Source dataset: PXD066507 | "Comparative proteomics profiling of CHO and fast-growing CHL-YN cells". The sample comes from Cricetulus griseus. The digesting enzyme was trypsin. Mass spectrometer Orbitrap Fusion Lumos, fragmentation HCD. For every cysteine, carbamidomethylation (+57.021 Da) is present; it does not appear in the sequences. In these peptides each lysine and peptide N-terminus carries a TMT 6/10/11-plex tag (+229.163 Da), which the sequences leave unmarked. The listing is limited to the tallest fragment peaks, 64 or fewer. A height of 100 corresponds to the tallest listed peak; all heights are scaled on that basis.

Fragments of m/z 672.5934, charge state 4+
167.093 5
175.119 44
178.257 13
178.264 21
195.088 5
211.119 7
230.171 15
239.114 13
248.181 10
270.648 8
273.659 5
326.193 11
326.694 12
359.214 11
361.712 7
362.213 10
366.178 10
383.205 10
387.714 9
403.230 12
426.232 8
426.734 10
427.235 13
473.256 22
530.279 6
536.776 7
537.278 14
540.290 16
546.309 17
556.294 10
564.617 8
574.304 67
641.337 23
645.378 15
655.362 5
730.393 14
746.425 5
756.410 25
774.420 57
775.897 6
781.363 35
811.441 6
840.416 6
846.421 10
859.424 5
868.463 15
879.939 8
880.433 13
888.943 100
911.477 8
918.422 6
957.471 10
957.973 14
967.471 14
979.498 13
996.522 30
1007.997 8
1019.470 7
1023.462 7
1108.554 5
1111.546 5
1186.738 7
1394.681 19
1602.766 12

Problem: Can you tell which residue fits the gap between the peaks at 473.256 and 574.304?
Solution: That is a gap of 101.048, so it matches threonine (T) (residue mass 101.048).

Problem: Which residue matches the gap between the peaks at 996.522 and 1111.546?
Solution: The spacing of 115.024 matches aspartate (D), whose residue mass is 115.027.

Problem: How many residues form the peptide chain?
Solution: Length: 21 residues.

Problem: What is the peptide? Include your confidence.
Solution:
* ENTVTHPERPWDQGGITHLDR, probability 99%

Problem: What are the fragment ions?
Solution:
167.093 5 none
175.119 44 y1
178.257 13 none
178.264 21 none
195.088 5 none
211.119 7 int. TH-CO
230.171 15 intact tag
239.114 13 int. TH
248.181 10 none
270.648 8 y4 2+
273.659 5 none
326.193 11 none
326.694 12 none
359.214 11 b1
361.712 7 none
362.213 10 none
366.178 10 int. HLD
383.205 10 int. PER
387.714 9 none
403.230 12 y3
426.232 8 none
426.734 10 none
427.235 13 none
473.256 22 b2
530.279 6 none
536.776 7 none
537.278 14 none
540.290 16 y4
546.309 17 a3
556.294 10 b3-H2O
564.617 8 b12 3+
574.304 67 b3
641.337 23 y5
645.378 15 none
655.362 5 b4-H2O
730.393 14 none
746.425 5 a5
756.410 25 b5-H2O
774.420 57 b5
775.897 6 y13 2+
781.363 35 int. PERPWD
811.441 6 y7
840.416 6 y14 2+
846.421 10 b12 2+
859.424 5 none
868.463 15 y8
879.939 8 y15-H2O 2+
880.433 13 y15-NH3 2+
888.943 100 y15 2+
911.477 8 b6
918.422 6 none
957.471 10 y16 2+
957.973 14 y16 2+ iso1
967.471 14 b15 2+
979.498 13 y9-NH3
996.522 30 y9
1007.997 8 y17 2+
1019.470 7 none
1023.462 7 none
1108.554 5 none
1111.546 5 y10
1186.738 7 none
1394.681 19 y12
1602.766 12 none

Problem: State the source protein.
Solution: Protein O-linked-mannose beta-1,4-N-acetylglucosaminyltransferase 2 (Pomgnt2, G3H976), residues 399 to 419.

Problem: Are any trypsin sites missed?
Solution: None were missed.

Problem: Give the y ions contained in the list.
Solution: y1, y3, y4, y5, y7, y8, y9, y10, y12, y13, y14, y15, y16 and y17.